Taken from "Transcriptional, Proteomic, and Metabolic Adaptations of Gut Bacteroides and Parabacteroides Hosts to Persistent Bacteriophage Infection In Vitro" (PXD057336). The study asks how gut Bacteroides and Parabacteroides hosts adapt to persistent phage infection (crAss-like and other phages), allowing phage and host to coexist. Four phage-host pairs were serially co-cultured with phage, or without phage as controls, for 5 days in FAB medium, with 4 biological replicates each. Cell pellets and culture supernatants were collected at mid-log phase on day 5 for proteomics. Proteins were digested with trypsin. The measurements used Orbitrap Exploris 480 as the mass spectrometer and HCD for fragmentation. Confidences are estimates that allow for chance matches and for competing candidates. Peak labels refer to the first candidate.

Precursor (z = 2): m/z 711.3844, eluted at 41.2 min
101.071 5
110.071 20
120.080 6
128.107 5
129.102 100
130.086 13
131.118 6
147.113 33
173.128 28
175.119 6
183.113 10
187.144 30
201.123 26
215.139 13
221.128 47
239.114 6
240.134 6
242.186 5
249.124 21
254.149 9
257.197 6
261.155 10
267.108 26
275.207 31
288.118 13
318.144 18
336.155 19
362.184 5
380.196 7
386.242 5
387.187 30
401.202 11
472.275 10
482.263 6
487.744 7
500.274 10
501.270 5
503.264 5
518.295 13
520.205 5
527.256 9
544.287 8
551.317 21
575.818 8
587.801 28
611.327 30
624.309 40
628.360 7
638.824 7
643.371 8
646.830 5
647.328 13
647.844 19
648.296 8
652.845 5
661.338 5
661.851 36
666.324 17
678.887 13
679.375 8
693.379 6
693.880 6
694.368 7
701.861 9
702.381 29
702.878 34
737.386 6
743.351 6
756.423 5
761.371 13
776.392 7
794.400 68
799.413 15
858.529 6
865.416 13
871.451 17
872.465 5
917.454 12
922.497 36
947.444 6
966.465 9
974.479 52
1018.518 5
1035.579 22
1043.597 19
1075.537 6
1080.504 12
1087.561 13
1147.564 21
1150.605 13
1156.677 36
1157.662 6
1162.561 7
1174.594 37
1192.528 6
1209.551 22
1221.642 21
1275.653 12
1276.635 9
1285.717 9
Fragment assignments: y1+ +K 147.11, y2+ +K 275.21, y4+ +FE 551.32, y6+ +AD 737.39, y7+ +G 794.40, y8+ +K 922.50, y9+ +L 1035.58, y9++ 518.30, y10+ +D 1150.61, y11+ +A 1221.64, y11++ 611.33, y12++ +T 661.85, b2+ +VT 201.12, b4+ +AD 387.19, b5+ +L 500.27, b6+ +K 628.36, b8+ +GA 756.42, b9+ +D 871.45, b10+ +F 1018.52, b11+ +E 1147.56, b12+ +K 1275.65, y1-H2O+ 129.10, y1-NH3+ 130.09, y2-H2O+ 257.20, y3-H2O+ 386.24, y7-H2O+ 776.39, y12-H2O++ 652.85, b2-H2O+ 183.11, b3-H2O+ 254.15, b5-H2O+ 482.26, a2+ 173.13, a5+ 472.28, precursor-H2O++ 702.38, precursor-NH3++ 702.88, TAD internal 288.12, TADL internal 401.20, imm(F) 120.08
Shortlist:
1) VTADLKGADFEKK (99%)
Theoretical neutral mass: 1420.7562 Da
Cleavages seen: 12 of 12
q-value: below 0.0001
Precursor neutral mass: 1420.754 Da
Stretches of unproven order: none
Likely co-fragmented peptide: TFSIGGVHPHENK (2+), giving b2+ 249.12, y2+ 261.16, b3+ 336.16, y4+ 527.26, y5+ 624.31, y6+ 761.37, b8+ 799.41, y8+ 917.45, y9+ 974.48, y10+ 1087.56, b11+ 1162.56, y11+ 1174.59